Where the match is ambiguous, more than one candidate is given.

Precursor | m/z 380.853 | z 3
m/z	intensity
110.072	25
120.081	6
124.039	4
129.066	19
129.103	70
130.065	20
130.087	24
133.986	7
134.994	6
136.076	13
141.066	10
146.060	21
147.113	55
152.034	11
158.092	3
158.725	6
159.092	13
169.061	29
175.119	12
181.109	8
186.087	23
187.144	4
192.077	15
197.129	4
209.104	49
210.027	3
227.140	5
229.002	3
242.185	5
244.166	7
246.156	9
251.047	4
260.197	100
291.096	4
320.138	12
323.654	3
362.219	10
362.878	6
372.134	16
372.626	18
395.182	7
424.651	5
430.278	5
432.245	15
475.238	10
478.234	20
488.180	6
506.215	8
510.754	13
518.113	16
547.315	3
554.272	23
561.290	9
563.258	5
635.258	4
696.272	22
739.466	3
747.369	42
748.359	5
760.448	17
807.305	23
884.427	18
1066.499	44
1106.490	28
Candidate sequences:
  GQAHWEGDIK, 0.99
Modified residues: none
Intensity explained: 56%
Cleavages seen: 7 of 9
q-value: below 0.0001
Protein's organism: Escherichia coli
Precursor neutral mass: 1139.537 Da
Identified fragments:
110.072	25	imm(H)
120.081	6	?
124.039	4	?
129.066	19	?
129.103	70	y1-18
130.065	20	?
130.087	24	y1-17
133.986	7	?
134.994	6	?
136.076	13	?
141.066	10	?
146.060	21	?
147.113	55	y1
152.034	11	?
158.092	3	a2
158.725	6	?
159.092	13	imm(W)
169.061	29	b2-17
175.119	12	?
181.109	8	AH-28 internal
186.087	23	b2
187.144	4	?
192.077	15	?
197.129	4	?
209.104	49	AH internal
210.027	3	?
227.140	5	?
229.002	3	?
242.185	5	y2-18
244.166	7	?
246.156	9	?
251.047	4	?
260.197	100	y2
291.096	4	?
320.138	12	?
323.654	3	?
362.219	10	?
362.878	6	?
372.134	16	?
372.626	18	?
395.182	7	AHW internal
424.651	5	?
430.278	5	?
432.245	15	y4
475.238	10	?
478.234	20	y8^2
488.180	6	WEGD internal
506.215	8	?
510.754	13	?
518.113	16	?
547.315	3	?
554.272	23	?
561.290	9	y5
563.258	5	?
635.258	4	?
696.272	22	?
739.466	3	?
747.369	42	y6
748.359	5	?
760.448	17	?
807.305	23	?
884.427	18	y7
1066.499	44	y9-17
1106.490	28	?

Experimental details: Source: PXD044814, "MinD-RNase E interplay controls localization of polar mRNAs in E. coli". This one is from Escherichia coli. Conditions of this sample: strain: chi1488 (minicell-producing); material: minicells (cell poles); extract: anti-GFP pull-down of MS2-GFP-bound RNA, on-bead tryptic digest. The peptides result from digestion with trypsin. Instrument | Q Exactive Plus. Processing: isotope clusters collapsed and converted to charge 1; other peaks left as measured.